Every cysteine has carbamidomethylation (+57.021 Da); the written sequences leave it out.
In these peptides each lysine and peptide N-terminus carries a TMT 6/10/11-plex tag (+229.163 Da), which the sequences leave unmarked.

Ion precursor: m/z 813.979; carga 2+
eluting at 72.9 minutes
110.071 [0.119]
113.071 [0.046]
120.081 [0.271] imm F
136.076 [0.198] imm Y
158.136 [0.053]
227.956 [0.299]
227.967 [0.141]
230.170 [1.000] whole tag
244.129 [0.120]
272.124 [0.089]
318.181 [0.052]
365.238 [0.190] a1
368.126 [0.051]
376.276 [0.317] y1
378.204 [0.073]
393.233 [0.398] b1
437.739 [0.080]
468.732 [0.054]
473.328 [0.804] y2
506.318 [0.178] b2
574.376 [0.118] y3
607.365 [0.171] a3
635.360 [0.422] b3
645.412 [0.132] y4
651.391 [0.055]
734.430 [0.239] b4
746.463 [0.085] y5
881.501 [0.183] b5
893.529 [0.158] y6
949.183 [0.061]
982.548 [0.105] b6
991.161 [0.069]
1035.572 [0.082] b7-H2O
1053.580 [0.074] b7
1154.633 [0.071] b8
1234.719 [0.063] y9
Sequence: YIEVFTATPK
Posterior probability: 99%
Other possibilities: n/a
Formula: C72[13C]8H125N13[15N]2O20
Theoretical neutral mass: 1625.9434 Da
Explained intensity: 79%
Measured neutral mass: 1625.943 Da
Residues whose order the peaks leave open: none

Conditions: The sample under study is from Drosophila melanogaster. Sample conditions: material: embryos; time: 18-24 h after egg laying; extract: anti-HA immunoprecipitation; mixed conditions: BRWD3-HA IP and Oregon-R control IP, 3 replicates each. The peptides come from proteins digested with trypsin. The measurements used Orbitrap Fusion as the mass spectrometer and HCD for fragmentation.